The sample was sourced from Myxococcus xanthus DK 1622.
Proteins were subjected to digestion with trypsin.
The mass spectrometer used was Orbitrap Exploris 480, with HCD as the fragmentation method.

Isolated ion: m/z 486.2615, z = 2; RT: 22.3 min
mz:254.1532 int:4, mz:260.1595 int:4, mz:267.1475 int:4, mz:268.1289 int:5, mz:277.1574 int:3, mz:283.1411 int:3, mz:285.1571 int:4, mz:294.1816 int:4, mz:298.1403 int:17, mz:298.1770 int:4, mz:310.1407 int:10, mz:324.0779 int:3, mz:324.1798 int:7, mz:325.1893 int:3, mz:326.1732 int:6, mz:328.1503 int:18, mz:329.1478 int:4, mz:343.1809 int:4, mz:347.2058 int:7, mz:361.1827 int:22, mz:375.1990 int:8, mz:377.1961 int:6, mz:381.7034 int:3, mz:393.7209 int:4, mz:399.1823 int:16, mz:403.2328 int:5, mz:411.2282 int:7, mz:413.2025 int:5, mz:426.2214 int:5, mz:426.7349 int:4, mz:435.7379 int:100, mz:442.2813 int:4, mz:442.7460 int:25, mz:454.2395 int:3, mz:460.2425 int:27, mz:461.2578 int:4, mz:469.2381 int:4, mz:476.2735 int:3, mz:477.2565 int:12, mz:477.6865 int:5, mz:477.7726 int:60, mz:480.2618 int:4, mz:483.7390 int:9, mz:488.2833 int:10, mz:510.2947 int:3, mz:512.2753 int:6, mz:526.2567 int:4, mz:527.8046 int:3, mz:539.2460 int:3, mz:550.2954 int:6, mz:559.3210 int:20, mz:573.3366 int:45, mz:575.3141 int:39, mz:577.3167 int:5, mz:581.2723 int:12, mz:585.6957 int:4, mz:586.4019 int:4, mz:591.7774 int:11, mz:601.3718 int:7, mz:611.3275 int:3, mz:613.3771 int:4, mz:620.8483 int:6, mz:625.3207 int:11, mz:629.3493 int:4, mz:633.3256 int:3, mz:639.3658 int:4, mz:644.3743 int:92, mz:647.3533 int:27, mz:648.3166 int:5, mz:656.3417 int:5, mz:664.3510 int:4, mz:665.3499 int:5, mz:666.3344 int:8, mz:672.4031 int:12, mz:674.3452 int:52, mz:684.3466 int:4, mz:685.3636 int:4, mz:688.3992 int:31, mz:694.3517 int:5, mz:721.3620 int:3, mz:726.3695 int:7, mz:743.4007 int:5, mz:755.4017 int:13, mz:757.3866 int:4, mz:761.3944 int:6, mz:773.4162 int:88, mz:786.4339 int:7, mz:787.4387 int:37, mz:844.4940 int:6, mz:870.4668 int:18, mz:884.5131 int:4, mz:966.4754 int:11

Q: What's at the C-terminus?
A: R, arginine.

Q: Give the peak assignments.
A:
mz,ion
375.1990,y3 +AER
488.2833,y4 +L
559.3210,y5 +A
674.3452,y6 +D
787.4387,y7 +L
442.7460,y8^2 +P
298.1770,b3 +SPL
413.2025,b4 +D
656.3417,y6-H2O
477.2565,parent-H2O^2

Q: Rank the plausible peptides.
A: SPLDALAER, confident, 99%

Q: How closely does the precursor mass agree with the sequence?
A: By calculation the m/z is 486.2615, which means an error of +0.1 ppm.